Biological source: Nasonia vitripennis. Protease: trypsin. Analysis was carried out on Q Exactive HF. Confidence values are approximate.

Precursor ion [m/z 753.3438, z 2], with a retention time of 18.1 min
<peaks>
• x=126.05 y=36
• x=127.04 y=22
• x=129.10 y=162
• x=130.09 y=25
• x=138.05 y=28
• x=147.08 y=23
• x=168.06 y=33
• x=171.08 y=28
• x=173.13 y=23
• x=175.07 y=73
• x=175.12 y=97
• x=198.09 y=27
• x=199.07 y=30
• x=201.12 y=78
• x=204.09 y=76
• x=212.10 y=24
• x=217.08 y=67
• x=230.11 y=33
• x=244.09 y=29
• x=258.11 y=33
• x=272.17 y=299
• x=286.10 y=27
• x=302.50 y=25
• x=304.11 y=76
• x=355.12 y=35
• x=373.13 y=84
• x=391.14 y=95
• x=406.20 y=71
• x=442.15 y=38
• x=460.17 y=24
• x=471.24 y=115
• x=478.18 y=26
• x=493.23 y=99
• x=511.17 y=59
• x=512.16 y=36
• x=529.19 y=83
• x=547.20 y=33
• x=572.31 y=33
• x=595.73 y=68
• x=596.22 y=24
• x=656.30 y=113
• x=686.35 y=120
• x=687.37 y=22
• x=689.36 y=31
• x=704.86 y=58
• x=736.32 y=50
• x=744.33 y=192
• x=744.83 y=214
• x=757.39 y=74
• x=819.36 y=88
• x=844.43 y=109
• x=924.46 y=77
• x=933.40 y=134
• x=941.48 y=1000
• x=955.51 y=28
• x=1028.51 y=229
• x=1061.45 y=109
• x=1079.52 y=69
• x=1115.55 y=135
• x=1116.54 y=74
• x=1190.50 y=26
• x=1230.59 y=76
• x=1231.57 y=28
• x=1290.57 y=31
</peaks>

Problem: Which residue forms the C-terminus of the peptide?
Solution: That is arginine (R).

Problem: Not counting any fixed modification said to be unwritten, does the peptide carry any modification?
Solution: None to report.

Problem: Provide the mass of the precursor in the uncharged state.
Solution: 1504.673 Da. Working: subtract the proton mass 1.00728 from the m/z, then multiply by 2.

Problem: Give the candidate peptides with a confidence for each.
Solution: SSTDSSPSANSNVPR - 0.99

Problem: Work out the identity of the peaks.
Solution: 941.48 y9 | 272.17 y2 | 1028.51 y10 | 744.83 prec-17^2 | 744.33 prec-18^2 | 1115.55 y11 | 686.35 y6 | 471.24 y9^2 | 844.43 y8 | 175.12 y1 | 391.14 b4 | 373.13 b4-18 | 924.46 y9-17 | 1230.59 y12 | 304.11 int STD | 757.39 y7 | 175.07 b2 | 217.08 int TD | 258.11 b3-18 | 572.31 y5 | 547.20 b6-18 | 199.07 int TD-18 | 286.10 int STD-18 | 478.18 b5 | 460.17 b5-18 | 147.08 a2
Likely co-fragmented peptide: QSTQQNYYSSGSR, charge 2, m/z 753.33; its peaks: 406.20 y4 | 493.23 y5 | 656.30 y6 | 819.36 y7 | 933.40 y8 | 1290.57 y11